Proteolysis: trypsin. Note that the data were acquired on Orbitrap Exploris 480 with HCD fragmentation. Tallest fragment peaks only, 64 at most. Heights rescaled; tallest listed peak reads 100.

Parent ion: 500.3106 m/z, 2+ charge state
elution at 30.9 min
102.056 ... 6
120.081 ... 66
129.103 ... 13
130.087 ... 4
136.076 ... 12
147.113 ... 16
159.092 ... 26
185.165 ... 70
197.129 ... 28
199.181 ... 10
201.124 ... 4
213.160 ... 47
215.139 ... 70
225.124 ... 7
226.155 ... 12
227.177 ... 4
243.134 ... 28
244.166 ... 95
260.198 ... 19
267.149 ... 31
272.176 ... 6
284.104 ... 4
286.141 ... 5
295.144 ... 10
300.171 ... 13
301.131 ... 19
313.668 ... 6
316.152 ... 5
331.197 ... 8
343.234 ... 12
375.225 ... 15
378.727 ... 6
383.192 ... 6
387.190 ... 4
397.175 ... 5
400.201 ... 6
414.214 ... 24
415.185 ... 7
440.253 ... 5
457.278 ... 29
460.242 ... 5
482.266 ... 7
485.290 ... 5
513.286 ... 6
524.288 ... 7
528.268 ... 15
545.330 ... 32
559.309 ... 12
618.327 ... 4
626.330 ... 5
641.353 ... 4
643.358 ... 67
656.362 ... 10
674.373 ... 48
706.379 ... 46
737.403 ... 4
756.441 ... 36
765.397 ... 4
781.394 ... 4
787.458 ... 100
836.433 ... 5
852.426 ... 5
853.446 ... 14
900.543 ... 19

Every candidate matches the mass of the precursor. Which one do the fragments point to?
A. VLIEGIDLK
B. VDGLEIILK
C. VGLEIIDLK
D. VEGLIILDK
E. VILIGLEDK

A, sequence VLIEGIDLK.

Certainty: secure, 99%
Annotation: 102.06 imm(E) | 129.10 y1-H2O | 130.09 y1-NH3 | 147.11 y1 | 185.17 a2 | 213.16 b2 | 260.20 y2 | 286.14 internal-GID | 375.23 y3 | 415.19 internal-EGID | 545.33 y5 | 656.36 y6-H2O | 674.37 y6 | 787.46 y7 | 900.54 y8
Another precursor seems to contribute: FFFVESPK [z=2] - 244.17 y2 | 295.14 b2 | 331.20 y3 | 460.24 y4 | 559.31 y5 | 706.38 y6 | 853.45 y7